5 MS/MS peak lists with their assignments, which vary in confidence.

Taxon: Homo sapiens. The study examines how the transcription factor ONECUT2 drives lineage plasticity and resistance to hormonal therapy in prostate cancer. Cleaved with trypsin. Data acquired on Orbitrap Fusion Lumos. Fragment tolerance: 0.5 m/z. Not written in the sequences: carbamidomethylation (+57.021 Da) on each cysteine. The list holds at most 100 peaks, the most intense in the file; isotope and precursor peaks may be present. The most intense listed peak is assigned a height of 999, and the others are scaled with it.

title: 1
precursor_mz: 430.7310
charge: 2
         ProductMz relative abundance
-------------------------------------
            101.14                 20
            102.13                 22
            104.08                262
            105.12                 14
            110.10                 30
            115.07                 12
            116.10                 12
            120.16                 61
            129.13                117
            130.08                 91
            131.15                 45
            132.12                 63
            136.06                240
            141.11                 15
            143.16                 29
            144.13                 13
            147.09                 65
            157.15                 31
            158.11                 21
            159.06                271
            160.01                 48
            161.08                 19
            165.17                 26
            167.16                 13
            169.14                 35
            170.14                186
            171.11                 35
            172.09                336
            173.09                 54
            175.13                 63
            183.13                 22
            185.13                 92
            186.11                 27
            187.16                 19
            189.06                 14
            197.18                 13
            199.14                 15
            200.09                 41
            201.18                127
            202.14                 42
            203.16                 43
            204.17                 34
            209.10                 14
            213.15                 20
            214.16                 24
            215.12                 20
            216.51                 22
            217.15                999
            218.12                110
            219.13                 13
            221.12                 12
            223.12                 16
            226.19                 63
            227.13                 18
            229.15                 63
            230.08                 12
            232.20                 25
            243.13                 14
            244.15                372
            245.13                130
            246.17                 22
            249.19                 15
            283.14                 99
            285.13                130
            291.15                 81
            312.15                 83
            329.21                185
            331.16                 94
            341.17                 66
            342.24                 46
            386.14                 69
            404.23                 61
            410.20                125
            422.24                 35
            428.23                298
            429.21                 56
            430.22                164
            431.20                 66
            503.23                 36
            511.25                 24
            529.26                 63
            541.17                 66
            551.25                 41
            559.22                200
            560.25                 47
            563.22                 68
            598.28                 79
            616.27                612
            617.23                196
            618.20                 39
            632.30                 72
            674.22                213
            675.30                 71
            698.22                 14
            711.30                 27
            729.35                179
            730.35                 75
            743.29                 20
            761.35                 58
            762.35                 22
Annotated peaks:
y1	147.09
y2	244.15
y3	331.16
y4	428.23
y5	529.26
y6	616.27
y7	729.35
b2	245.13
y1-H2O	129.13
y4-H2O	410.20
y5-H2O	511.25
y6-H2O	598.28
a2	217.15
y4 M+1	429.21
y7 M+1	730.35
Match: MISTPSPK, confident
Mods: none
Precursor error: +0.1 ppm
Species: Homo sapiens

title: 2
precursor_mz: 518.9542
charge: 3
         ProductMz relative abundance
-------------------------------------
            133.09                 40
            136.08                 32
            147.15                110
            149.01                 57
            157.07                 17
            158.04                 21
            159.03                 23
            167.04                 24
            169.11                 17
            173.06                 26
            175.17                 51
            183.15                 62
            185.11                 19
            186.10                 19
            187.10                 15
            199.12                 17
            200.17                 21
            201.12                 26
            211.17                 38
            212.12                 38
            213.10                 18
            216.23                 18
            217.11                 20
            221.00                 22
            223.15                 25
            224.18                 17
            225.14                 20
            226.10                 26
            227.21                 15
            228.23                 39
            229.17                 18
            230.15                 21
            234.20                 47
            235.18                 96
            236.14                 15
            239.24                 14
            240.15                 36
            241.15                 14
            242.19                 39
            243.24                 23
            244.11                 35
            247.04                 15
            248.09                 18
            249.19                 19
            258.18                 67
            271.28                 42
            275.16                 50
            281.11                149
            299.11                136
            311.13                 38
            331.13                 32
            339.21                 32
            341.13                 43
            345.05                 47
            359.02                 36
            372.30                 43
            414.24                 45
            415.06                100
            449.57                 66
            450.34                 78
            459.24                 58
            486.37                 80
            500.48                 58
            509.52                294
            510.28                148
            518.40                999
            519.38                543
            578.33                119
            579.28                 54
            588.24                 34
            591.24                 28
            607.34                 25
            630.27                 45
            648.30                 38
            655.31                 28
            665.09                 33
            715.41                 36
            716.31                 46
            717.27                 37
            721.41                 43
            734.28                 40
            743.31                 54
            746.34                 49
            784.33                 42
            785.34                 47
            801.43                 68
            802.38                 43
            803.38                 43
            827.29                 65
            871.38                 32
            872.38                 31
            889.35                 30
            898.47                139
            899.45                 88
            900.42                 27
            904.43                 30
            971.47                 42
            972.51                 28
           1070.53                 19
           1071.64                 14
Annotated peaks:
y1	147.15
y3	341.13
y4 2+	228.23
y13 2+	665.09
y14 2+	721.41
b4	415.06
b9	898.47
b9 2+	449.57
b10 2+	500.48
a2	199.12
b9 M+1	899.45
Match: ILTSLAEVATTNGHK, leaning / QINPERWADILAK via the M+1 peak, doubtful
Different peptides fit this precursor.

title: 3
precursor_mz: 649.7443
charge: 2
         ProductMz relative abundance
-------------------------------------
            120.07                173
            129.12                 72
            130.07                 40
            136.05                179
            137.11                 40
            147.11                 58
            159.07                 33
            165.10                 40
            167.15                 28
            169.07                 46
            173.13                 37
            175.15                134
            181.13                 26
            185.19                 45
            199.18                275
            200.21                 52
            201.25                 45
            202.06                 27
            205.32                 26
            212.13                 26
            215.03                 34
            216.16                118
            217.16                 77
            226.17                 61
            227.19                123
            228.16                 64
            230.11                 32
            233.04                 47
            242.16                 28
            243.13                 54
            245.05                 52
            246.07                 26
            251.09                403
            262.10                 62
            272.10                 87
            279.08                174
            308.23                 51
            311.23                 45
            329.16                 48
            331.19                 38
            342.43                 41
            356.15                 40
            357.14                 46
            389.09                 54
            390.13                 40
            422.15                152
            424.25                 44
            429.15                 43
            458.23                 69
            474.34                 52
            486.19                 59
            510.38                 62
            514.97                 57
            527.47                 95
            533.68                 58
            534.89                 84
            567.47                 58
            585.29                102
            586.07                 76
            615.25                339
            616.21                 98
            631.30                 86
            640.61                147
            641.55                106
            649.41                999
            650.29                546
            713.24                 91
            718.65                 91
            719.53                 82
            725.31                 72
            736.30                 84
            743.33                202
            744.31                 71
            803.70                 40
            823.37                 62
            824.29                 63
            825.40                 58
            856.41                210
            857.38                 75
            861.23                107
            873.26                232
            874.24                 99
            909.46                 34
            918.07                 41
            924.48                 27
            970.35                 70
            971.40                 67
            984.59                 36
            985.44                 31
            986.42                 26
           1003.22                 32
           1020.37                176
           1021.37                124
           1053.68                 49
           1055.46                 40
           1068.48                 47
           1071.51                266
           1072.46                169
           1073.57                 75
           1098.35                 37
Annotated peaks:
y1	147.11
y2	262.10
y3	422.15
y4	585.29
y5	713.24
y5 2+	357.14
y6	873.26
y7	1020.37
b2	279.08
y1-H2O	129.12
y2-NH3	245.05
y7-NH3	1003.22
a2	251.09
precursor-H2O 2+	640.61
F immonium	120.07
Y immonium	136.05
y6 M+1	874.24
y7 M+1	1021.37
Match: DYFCQYCDK, confident
Mods: only the fixed ones
Precursor error: -0.2 ppm
Species: Homo sapiens

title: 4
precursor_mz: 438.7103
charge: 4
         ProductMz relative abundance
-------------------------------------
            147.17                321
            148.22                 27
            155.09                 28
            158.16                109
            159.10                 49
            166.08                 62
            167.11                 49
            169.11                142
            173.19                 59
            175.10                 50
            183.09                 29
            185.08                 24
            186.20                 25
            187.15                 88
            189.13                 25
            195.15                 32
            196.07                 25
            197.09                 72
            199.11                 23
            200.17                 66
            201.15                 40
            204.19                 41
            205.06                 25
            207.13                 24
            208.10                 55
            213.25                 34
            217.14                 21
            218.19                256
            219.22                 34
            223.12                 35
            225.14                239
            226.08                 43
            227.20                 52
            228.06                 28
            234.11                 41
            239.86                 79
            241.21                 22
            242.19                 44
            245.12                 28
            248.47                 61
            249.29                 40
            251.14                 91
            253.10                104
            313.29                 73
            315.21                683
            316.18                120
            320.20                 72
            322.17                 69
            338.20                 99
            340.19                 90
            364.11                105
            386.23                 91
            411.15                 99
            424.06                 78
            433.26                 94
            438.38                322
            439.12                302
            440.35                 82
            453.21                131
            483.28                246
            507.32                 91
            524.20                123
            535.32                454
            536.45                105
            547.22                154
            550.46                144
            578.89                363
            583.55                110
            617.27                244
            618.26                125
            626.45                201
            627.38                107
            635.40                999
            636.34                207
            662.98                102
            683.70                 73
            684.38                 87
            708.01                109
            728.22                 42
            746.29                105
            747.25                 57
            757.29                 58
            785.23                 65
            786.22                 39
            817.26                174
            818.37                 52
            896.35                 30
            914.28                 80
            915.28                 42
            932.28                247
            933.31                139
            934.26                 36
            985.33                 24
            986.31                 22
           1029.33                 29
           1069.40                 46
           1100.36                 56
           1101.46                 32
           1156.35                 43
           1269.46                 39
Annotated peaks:
y1	147.17
y2	218.19
y3	315.21
y3 2+	158.16
y4	386.23
y5	483.28
y5 2+	242.19
y7 2+	364.11
y10 2+	550.46
y13 2+	708.01
y15 3+	547.22
b3	338.20
b4	453.21
b5	524.20
b11	1269.46
b11 2+	635.40
y2-H2O	200.17
y8-H2O 2+	433.26
b2-H2O	183.09
b3-H2O	320.20
b11-H2O 2+	626.45
a2	173.19
Match: LSHDAESEREDPAPAK, confident
Mods: none
Precursor error: -0.1 ppm
Species: Homo sapiens

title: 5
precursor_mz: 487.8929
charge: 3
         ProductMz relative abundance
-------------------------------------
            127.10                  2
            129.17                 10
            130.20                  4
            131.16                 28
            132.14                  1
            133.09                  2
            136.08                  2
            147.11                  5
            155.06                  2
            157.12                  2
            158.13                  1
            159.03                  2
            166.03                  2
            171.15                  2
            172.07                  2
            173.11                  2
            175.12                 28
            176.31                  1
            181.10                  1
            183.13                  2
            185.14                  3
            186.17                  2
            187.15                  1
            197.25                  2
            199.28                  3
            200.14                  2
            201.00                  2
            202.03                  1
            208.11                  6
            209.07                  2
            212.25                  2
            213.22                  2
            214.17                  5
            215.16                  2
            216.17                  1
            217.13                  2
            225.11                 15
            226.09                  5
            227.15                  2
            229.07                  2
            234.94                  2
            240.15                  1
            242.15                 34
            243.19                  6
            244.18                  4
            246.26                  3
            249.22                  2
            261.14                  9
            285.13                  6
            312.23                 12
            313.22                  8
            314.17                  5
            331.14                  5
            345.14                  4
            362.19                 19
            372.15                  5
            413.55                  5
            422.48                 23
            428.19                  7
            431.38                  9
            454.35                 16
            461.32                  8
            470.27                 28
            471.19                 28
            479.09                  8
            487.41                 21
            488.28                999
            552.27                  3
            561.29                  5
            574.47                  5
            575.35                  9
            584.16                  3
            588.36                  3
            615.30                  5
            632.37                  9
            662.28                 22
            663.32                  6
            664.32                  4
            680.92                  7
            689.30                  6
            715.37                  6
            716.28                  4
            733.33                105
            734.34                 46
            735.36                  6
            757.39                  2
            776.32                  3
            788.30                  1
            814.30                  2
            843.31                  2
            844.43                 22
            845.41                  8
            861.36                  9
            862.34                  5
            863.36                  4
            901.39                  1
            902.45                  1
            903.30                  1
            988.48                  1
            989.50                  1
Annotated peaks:
y1	175.12
y6	757.39
y7	814.30
y11 2+	632.37
y12 2+	680.92
y12 3+	454.35
b2	199.28
Match: TPDCSSGPVKEER, fairly confident
Mods: only the fixed ones
Precursor error: +0.2 ppm
Species: Homo sapiens